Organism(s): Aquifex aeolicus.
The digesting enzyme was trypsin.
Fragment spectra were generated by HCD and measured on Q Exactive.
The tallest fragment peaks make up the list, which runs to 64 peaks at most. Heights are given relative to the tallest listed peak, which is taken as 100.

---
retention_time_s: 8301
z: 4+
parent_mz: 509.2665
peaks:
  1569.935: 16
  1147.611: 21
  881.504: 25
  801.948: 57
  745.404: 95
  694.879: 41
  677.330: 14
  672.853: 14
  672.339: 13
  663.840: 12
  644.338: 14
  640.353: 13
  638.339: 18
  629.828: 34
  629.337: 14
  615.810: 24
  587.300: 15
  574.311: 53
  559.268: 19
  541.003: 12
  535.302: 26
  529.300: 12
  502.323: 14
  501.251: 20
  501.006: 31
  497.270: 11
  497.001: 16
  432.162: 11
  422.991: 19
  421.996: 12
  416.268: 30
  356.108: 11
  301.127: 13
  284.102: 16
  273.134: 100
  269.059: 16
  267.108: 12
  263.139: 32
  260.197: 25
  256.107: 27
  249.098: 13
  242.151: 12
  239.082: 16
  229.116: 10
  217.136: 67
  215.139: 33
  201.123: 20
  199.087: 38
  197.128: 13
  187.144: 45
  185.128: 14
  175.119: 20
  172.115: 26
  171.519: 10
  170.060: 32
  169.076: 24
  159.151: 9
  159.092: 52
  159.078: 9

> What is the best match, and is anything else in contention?
NWMLTLQHELEHEILK [0.99]

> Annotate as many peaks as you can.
{"W immonium": 159.092, "y3^2": 187.144, "LT-H2O internal": 197.128, "LT internal": 215.139, "LQ internal": 242.151, "HE-H2O internal": 249.098, "y2": 260.197, "HE internal": 267.108, "a2": 273.134, "b2-NH3": 284.102, "b2": 301.127, "y12^3": 497.270, "y4": 502.323, "y9^2": 574.311, "y10-H2O^2": 629.337, "y10-NH3^2": 629.828, "y10^2": 638.339, "y11^2": 694.879, "y12^2": 745.404, "y13^2": 801.948, "y7": 881.504, "y9": 1147.611}

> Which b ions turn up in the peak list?
b2.

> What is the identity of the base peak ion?
m/z 273.134 is a2: the first 2 residues (NW), charge 1+, minus CO.

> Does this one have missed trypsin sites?
None were missed.